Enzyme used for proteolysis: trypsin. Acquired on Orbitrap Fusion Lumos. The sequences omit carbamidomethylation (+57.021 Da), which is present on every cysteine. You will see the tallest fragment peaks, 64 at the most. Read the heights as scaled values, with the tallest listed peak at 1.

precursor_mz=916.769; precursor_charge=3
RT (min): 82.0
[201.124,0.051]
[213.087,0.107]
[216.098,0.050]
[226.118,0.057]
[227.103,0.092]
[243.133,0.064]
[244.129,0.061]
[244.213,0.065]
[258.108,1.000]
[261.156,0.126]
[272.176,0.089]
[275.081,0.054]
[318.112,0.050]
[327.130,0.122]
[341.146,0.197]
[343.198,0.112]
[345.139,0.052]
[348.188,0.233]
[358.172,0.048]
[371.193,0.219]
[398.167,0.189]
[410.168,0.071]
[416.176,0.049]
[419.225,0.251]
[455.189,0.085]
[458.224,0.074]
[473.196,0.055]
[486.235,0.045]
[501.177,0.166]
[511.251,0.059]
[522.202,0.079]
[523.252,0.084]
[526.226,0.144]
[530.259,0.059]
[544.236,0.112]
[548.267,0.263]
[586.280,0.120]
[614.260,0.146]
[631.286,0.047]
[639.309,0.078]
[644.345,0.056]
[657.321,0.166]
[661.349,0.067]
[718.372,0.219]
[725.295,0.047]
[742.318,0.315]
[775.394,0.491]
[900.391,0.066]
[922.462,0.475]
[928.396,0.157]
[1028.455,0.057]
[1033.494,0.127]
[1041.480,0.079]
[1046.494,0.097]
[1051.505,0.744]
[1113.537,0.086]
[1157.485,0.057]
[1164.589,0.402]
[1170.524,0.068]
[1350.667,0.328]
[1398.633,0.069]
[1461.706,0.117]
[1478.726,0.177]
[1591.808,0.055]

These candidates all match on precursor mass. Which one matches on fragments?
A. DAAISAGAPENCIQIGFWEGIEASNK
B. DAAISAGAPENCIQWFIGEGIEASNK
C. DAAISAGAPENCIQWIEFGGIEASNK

It is C, DAAISAGAPENCIQWIEFGGIEASNK. The b and y ions that match come to 18 for A, 18 for B and 21 for C.

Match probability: 99%
Peaks accounted for: 258.11 = b3, 1051.51 = y10, 775.39 = y8, 922.46 = y9, 1164.59 = y11, 1350.67 = y12, 742.32 = internal-PENCIQ, 548.27 = y5, 419.23 = y4, 348.19 = y3, 371.19 = b4, 718.37 = y7, 341.15 = internal-PEN, 1478.73 = y13, 657.32 = b8, 501.18 = internal-PENC, 614.26 = internal-PENCI, 1033.49 = y10-H2O, 261.16 = y2, 586.28 = b7, 1461.71 = y13-NH3, 343.20 = a4, 1046.49 = y18++, 227.10 = internal-PE, 639.31 = b8-H2O, 458.22 = b5, 1398.63 = b14, 661.35 = y6, 243.13 = internal-IE, 244.13 = y2-NH3, 511.25 = b6-H2O, 530.26 = y5-H2O, 1157.49 = b12, 226.12 = internal-GAP, 1591.81 = y14, 275.08 = internal-NC, 201.12 = internal-IS, 216.10 = internal-SAG